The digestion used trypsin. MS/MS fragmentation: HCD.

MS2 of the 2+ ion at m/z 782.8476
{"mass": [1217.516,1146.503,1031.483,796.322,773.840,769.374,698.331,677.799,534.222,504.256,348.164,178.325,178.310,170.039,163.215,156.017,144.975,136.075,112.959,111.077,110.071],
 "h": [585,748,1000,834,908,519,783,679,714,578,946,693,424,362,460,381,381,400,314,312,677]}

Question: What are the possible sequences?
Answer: (-17.03)-QVHADFDAGHGSANR (high, 99%)

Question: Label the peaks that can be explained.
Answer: 110.071 -> imm(H) | 348.164 -> b(3) | 504.256 -> y(5) | 534.222 -> b(5) | 677.799 -> y(13)++ | 698.331 -> y(7) | 769.374 -> y(8) | 773.840 -> parent-H2O++ | 796.322 -> b(7) | 1031.483 -> y(10) | 1146.503 -> y(11) | 1217.516 -> y(12)